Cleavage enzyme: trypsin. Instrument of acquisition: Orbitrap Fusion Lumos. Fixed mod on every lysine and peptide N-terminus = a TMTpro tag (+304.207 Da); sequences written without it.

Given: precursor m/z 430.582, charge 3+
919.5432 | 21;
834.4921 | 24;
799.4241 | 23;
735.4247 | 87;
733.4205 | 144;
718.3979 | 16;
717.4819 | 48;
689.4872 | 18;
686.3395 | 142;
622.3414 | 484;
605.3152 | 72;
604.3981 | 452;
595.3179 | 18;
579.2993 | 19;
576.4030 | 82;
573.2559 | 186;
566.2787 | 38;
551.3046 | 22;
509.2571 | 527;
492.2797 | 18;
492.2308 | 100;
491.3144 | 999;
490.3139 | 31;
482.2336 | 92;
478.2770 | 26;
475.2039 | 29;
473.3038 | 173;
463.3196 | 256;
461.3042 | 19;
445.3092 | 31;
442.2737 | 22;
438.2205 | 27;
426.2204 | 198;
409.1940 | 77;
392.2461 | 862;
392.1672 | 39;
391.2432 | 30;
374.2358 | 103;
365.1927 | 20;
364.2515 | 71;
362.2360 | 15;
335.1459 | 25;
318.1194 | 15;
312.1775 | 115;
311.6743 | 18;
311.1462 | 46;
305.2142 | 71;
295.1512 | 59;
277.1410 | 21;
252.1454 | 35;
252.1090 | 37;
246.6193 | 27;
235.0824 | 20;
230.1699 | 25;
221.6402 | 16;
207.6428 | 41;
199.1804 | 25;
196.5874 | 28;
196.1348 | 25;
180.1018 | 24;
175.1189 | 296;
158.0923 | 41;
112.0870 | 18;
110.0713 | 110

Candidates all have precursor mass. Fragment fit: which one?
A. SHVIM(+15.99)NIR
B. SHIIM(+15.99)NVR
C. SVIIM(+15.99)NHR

C = SVIIM(+15.99)NHR. Count the b and y ions that match: 2 for A, 2 for B and 10 for C.

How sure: very strong
Explained peaks: y1 = 175.1189, y2 = 312.1775, y3 = 426.2204, y4 = 573.2559, y5 = 686.3395, y6 = 799.4241, b1 = 392.2461, b2 = 491.3144, b3 = 604.3981, b4 = 717.4819, y1-NH3 = 158.0923, y2-NH3 = 295.1512, y3-NH3 = 409.1940, y4-CH4SO = 509.2571, y5-CH4SO = 622.3414, y6-CH4SO = 735.4247, y7-CH4SO = 834.4921, b2-H2O = 473.3038, a1 = 364.2515, a2 = 463.3196, a3 = 576.4030, a4 = 689.4872, int. NH = 252.1090, imm H = 110.0713, imm R-NH3 = 112.0870, tag ion = 305.2142